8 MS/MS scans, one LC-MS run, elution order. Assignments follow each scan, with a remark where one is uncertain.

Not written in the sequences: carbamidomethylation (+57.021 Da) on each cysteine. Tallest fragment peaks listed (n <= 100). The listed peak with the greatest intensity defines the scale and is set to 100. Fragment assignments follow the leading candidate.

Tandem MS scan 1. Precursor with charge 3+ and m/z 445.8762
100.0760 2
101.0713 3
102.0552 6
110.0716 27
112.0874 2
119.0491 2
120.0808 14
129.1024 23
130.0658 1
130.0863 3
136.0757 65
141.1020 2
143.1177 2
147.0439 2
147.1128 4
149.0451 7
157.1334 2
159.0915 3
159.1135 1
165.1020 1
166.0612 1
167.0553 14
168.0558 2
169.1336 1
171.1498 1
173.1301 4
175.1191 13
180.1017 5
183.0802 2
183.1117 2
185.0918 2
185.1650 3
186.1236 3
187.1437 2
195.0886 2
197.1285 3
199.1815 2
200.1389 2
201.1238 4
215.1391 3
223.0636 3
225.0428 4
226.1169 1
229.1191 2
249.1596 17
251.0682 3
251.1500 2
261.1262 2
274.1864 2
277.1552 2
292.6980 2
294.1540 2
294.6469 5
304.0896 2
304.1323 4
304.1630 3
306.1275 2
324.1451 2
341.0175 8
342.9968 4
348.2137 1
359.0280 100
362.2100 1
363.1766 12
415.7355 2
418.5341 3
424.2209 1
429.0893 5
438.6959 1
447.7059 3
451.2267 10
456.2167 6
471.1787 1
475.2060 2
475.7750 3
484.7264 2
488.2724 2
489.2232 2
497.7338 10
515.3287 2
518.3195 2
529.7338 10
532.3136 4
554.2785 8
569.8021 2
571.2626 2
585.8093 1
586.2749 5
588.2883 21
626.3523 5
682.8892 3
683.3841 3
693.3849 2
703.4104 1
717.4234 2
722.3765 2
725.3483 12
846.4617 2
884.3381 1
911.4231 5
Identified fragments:
immonium Y 136.0757
immonium H 110.0716
y4 588.2883
a2 249.1596
immonium F 120.0808
y1 175.1191
y5²⁺ 363.1766
y5 725.3483
y7²⁺ 529.7338
y7-CH4SO²⁺ 497.7338
y3 451.2267
y8-CH4SO²⁺ 554.2785
immonium E 102.0552
y6²⁺ 456.2167
y8²⁺ 586.2749
y4²⁺ 294.6469
y6 911.4231
y6-NH3²⁺ 447.7059
y2 304.1630
immonium W 159.0915
int. WH 324.1451
int. LM[+15.9949] 261.1262
b2 277.1552
immonium R-NH3 112.0874
y4-NH3 571.2626
y3²⁺ 226.1169
int. M[+15.9949]WH 471.1787
Peptide candidates:
* YLM[+15.9949]WHHFER picked at isotope +1	confident

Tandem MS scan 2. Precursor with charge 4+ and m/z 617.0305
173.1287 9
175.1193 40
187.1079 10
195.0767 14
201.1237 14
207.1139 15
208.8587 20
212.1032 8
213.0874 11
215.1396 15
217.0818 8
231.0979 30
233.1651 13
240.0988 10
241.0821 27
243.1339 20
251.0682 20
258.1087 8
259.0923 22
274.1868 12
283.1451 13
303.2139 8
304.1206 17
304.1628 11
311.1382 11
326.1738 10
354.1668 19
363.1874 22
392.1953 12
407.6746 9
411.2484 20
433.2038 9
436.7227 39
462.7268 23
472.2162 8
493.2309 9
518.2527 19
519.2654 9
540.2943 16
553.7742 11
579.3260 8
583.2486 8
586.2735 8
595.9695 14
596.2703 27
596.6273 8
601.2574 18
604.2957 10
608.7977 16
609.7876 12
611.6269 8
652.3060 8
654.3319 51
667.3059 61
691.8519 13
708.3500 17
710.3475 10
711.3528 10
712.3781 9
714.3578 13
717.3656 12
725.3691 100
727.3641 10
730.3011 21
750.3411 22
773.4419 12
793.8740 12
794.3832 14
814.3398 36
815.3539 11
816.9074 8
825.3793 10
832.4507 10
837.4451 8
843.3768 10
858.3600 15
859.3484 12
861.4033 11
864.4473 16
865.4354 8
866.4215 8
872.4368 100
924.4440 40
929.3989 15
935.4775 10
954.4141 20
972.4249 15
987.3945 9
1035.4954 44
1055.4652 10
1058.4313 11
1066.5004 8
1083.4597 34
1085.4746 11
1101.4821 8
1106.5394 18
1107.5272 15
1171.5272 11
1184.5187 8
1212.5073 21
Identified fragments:
y6 725.3691
y7 872.4368
y5 654.3319
y8 1035.4954
y1 175.1193
y7²⁺ 436.7227
b9-H2O 1083.4597
a2 231.0979
b2-H2O 241.0821
b2 259.0923
y6²⁺ 363.1874
b10-H2O 1212.5073
int. EL 243.1339
y3 411.2484
b8-H2O 954.4141
y8²⁺ 518.2527
b3-H2O 354.1668
y9 1106.5394
y6-NH3 708.3500
y4 540.2943
y10-H2O²⁺ 608.7977
int. EL-CO 215.1396
b8 972.4249
int. YF-CO 283.1451
y2 274.1868
int. YF 311.1382
y9²⁺ 553.7742
b7-H2O 825.3793
int. EQ-H2O 240.0988
b7 843.3768
b6-H2O isotope 711.3528
b6-H2O 710.3475
int. EARD 472.2162
int. EQ 258.1087
b9 1101.4821
Peptide candidates:
* EELEARDEEEQAYFANEHVR picked at isotope +1	confident

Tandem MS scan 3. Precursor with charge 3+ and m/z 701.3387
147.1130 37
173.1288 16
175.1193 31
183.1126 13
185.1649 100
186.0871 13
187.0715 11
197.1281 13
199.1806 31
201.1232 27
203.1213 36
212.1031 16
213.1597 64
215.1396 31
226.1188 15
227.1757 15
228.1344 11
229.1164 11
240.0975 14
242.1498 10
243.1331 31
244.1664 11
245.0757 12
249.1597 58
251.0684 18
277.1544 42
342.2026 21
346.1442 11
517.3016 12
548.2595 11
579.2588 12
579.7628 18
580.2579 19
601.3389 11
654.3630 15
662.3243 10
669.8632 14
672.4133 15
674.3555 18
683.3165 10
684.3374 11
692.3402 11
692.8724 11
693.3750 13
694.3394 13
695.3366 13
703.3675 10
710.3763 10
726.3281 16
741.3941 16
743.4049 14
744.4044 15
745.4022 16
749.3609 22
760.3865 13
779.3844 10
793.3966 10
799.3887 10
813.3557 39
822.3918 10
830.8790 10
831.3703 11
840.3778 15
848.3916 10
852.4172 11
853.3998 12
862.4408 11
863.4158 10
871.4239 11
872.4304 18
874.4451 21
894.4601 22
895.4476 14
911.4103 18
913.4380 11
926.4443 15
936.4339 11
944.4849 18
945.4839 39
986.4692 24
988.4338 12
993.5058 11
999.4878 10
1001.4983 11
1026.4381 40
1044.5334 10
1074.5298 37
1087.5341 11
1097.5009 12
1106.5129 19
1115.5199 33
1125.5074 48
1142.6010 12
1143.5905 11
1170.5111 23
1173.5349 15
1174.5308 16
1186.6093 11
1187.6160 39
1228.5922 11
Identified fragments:
a2 185.1649
b2 213.1597
y1 147.1130
b10 1115.5199
y9 986.4692
b3 342.2026
y8 872.4304
y3²⁺ 173.1288
y7 741.3941
y6 654.3630
p-NH3³⁺ 695.3366
y5 517.3016
y10-H2O 1097.5009
y11 1228.5922
y17-NH3²⁺ 936.4339
y15²⁺ 830.8790
Peptide candidates:
* VIEVNGM[+15.9949]NIENMSHGDVVK picked at isotope +1	tentative
* VIEVN[+0.9840]GM[+15.9949]NIENMSHGDVVK	doubtful
* VIEVNGM[+15.9949]N[+0.9840]IENMSHGDVVK	doubtful

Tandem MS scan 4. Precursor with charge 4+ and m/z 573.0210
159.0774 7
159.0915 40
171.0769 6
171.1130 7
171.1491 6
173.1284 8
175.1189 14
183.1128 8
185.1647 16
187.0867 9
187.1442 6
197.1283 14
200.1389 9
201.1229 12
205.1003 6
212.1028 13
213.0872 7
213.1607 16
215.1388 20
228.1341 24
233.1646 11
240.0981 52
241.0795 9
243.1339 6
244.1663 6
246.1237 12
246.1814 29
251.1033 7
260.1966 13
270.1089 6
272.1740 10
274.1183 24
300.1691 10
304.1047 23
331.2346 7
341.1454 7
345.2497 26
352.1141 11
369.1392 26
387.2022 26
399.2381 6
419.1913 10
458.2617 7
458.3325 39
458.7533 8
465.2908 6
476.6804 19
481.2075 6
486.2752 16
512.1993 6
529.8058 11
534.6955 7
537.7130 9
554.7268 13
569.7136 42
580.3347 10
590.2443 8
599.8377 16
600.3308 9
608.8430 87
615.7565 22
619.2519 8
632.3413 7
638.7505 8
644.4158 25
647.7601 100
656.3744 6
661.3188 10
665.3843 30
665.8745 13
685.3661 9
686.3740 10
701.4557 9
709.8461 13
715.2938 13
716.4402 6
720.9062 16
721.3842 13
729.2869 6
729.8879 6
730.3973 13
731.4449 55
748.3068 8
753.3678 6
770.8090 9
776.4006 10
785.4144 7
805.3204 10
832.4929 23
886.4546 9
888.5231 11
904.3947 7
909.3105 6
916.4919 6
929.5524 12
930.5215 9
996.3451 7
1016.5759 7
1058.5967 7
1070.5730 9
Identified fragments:
b13²⁺ 647.7601
y6 731.4449
immonium W 159.0915
y4 458.3325
y2 246.1814
y3 345.2497
int. SWI 387.2022
y5 644.4158
b3 228.1341
y7 832.4929
b11²⁺ 554.7268
b15-H2O²⁺ 770.8090
a3 200.1389
b12²⁺ 590.2443
b13-H2O²⁺ 638.7505
y3²⁺ 173.1284
b9 904.3947
int. WIV 399.2381
b10²⁺ 481.2075
b14²⁺ 729.2869
Peptide candidates:
* GVAASHDHEGM[+15.9949]ADYTSWIVVK	leaning

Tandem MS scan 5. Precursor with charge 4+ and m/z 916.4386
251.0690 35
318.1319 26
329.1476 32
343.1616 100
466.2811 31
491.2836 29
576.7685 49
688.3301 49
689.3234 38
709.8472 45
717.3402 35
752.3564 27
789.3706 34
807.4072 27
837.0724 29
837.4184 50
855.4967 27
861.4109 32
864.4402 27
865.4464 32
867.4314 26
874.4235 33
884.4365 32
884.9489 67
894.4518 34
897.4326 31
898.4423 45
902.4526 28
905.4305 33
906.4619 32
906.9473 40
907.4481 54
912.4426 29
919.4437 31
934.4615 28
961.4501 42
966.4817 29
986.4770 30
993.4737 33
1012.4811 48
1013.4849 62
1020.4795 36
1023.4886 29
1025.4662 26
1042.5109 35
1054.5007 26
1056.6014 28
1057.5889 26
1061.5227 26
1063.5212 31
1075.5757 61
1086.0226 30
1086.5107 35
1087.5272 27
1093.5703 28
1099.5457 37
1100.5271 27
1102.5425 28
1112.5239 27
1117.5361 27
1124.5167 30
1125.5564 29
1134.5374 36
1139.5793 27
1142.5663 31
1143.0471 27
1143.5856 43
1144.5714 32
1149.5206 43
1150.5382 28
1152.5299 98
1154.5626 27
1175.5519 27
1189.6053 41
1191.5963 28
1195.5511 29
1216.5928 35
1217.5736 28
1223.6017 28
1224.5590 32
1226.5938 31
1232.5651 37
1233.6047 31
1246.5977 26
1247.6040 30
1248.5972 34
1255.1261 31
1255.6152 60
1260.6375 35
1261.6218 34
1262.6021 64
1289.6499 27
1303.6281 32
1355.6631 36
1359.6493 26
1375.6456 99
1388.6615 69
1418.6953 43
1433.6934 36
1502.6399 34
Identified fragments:
b10 1152.5299
y11 1262.6021
b10²⁺ 576.7685
b12²⁺ 689.3234
b11-NH3 1232.5651
y10 1099.5457
y18²⁺ 1042.5109
y22²⁺ 1255.1261
y20²⁺ 1142.5663
y16²⁺ 919.4437
y19²⁺ 1086.0226
y5 491.2836
b16²⁺ 912.4426
b9 1023.4886
y22³⁺ 837.0724
y22-NH3²⁺ 1246.5977
b12-H2O 1359.6493
Peptide candidates:
* HKGKNEEEAEPQLSVM[+15.9949]LYDALYEDHNIGVSTK picked at isotope +2	fairly confident

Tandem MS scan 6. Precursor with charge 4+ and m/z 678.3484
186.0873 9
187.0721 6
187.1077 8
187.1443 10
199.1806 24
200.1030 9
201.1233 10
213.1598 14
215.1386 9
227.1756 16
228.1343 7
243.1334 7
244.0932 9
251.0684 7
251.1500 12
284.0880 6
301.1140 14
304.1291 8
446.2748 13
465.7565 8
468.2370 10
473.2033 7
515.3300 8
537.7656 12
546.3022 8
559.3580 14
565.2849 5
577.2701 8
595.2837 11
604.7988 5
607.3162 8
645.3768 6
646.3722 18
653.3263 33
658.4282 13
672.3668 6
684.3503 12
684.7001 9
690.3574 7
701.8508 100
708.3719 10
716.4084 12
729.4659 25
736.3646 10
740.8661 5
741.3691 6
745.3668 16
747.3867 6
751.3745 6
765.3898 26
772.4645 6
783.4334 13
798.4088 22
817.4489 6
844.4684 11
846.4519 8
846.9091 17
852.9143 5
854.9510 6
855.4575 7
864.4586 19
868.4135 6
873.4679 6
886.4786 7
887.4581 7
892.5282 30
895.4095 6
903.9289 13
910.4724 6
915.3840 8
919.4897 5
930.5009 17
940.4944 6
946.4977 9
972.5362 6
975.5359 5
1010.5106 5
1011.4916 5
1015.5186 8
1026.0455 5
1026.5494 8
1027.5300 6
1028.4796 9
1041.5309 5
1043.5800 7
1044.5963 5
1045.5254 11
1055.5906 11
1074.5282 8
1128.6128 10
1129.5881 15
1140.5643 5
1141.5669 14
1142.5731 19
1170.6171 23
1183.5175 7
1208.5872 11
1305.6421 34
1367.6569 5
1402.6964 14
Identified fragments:
y14²⁺ 798.4088
y10 1129.5881
y6 716.4084
y7 844.4684
y18²⁺ isotope 1026.5494
y11-NH3²⁺ 607.3162
y4 546.3022
y15-NH3²⁺ 846.4519
y15²⁺ isotope 855.4575
b2 187.0721
y15²⁺ 854.9510
y5 645.3768
y12²⁺ 672.3668
y16-NH3²⁺ 910.4724
y17²⁺ 975.5359
y18²⁺ 1026.0455
Peptide candidates:
* ADQDNLTIQIHDLTGEVQAVKQDR picked at isotope +3	fairly confident

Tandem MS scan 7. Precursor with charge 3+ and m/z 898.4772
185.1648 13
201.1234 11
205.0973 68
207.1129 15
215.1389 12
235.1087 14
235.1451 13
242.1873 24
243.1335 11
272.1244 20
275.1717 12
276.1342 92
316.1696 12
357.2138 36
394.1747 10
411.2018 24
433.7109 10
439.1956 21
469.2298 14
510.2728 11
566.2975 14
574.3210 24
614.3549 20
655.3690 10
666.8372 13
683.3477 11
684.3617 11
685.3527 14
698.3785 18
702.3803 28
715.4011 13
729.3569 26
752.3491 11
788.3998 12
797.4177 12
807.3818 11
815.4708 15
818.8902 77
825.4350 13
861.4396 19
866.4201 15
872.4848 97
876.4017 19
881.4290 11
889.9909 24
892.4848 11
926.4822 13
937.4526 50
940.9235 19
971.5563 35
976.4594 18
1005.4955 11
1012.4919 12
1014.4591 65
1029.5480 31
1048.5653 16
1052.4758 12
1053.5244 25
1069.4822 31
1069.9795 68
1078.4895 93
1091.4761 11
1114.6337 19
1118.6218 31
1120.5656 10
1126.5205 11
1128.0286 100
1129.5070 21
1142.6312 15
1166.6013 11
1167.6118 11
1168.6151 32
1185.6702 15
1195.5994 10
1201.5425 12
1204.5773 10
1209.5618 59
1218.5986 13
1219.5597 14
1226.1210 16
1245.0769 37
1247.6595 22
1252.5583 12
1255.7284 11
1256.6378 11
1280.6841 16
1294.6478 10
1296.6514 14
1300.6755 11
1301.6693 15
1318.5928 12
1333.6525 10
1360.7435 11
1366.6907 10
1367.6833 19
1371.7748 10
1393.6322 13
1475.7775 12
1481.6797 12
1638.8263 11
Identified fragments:
y8 872.4848
b3 357.2138
y9 971.5563
y20²⁺ 1168.6151
y10 1118.6218
y6 702.3803
y5 574.3210
b2 242.1873
y11 1247.6595
b14²⁺ 861.4396
y21²⁺ 1226.1210
y7 815.4708
y6-NH3 685.3527
int. PLEE 469.2298
b11²⁺ 666.8372
b7 825.4350
b8 926.4822
b5-H2O²⁺ 275.1717
y13 1475.7775
y6-H2O 684.3617
y14 1638.8263
y12 1360.7435
Peptide candidates:
* IKDPLEETKYDIEFVGIQGQEIK picked at isotope +1	confident

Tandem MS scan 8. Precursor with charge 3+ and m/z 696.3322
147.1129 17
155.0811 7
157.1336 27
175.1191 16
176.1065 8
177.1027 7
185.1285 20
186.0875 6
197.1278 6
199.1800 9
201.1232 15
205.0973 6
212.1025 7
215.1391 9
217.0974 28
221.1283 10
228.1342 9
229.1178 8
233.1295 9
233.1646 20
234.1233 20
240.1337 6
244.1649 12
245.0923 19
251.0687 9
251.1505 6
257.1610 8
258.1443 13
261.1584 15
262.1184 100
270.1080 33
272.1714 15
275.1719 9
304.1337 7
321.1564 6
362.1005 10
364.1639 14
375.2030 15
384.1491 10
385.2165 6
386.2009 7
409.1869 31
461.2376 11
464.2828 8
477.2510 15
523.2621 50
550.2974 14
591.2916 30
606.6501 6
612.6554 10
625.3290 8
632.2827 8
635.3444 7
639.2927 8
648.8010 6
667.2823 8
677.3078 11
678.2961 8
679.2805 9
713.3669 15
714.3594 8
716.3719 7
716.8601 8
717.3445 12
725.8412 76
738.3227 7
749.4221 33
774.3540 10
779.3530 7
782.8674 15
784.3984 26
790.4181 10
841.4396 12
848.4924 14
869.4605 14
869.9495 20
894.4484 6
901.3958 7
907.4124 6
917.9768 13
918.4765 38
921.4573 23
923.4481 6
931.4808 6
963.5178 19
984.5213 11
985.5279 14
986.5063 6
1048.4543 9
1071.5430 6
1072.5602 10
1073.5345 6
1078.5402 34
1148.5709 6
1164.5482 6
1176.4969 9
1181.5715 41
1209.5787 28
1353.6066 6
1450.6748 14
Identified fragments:
b2 262.1184
y12²⁺ 725.8412
y9 1181.5715
int. PGD 270.1080
b3 409.1869
y9²⁺ 591.2916
y6 784.3984
y7 921.4573
a2 234.1233
b2-NH3 245.0923
y1 147.1129
int. NFL 375.2030
y13²⁺ 782.8674
y5 713.3669
y12 1450.6748
y4 550.2974
y2-NH3 258.1443
y7²⁺ 461.2376
y11²⁺ 677.3078
int. NPGD 384.1491
y13-NH3²⁺ 774.3540
y2 275.1719
int. PGDPYH 667.2823
y2-H2O 257.1610
int. PYHAY 632.2827
y3-NH3 386.2009
int. PYHAYF 779.3530
y10²⁺ 648.8010
y3-H2O 385.2165
y9-NH3 1164.5482
Peptide candidates:
* FNFLNPGDPYHAYFQQK picked at isotope +1	confident

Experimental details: Origin (species): Pocillopora acuta. The sample: material: whole larvae (pool of 10); time: planula larva. Proteins were proteolysed with trypsin. How were the spectra acquired? On Q Exactive HF, using HCD.